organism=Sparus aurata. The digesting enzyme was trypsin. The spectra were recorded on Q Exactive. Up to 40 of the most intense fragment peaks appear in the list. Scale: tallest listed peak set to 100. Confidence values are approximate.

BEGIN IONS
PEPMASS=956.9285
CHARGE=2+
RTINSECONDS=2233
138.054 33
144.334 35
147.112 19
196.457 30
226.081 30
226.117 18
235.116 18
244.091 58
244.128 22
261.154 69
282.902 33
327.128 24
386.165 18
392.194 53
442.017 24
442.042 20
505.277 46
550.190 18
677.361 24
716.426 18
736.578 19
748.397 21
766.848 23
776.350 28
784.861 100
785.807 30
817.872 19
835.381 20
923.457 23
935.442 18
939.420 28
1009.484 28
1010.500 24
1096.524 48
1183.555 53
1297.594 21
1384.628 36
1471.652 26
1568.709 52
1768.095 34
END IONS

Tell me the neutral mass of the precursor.
1911.842 Da = 2 × (m/z − 1.00728).

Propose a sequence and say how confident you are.
ENTPSSNSSSSSATALMNK
Conf.: almost certain, 99%

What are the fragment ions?
147.112 y1, 261.154 y2, 392.194 y3, 505.277 y4, 677.361 y6, 748.397 y7, 1009.484 y10, 1096.524 y11, 1183.555 y12, 1297.594 y13, 1384.628 y14, 1471.652 y15, 1568.709 y16, 784.861 y16^2+, 835.381 y17^2+, 244.091 b2, 244.128 y2-NH3, 776.350 y16-NH3^2+, 226.081 b2-H2O, 327.128 b3-H2O, 386.165 internal PSSN